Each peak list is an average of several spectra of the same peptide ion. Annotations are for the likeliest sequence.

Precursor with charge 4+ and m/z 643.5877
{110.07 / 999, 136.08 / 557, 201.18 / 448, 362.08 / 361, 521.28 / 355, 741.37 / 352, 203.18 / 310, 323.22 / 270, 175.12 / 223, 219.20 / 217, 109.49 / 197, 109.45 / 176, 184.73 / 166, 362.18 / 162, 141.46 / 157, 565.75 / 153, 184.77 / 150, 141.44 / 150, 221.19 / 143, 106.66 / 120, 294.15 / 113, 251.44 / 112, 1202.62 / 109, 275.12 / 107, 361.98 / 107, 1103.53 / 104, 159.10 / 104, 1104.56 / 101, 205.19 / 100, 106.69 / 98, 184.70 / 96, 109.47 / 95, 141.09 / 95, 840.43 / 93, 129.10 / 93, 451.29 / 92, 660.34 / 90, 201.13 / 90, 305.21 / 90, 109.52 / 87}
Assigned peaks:
y1: 175.12
y5: 660.34
y9: 1103.53
y10: 1202.62
b2: 521.28
b4: 741.37
b5: 840.43
internal-GVH: 294.15
H immonium: 110.07
Y immonium: 136.08
intact tag: 305.21
Suggested sequence: [iTRAQ8plex]-TDYGVVGVHHVGLLC[Carbamidomethyl]ENLER (90%)
Modified residues: an iTRAQ 8-plex tag on the N-terminus and carbamidomethylation on C15
Elemental formula: C105[13C]7H179N32[15N]O34S
Calculated mass: 2570.3218 Da
Share of listed intensity explained: 40%

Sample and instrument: Sample organism: Arabidopsis thaliana. How were the ions fragmented? By HCD.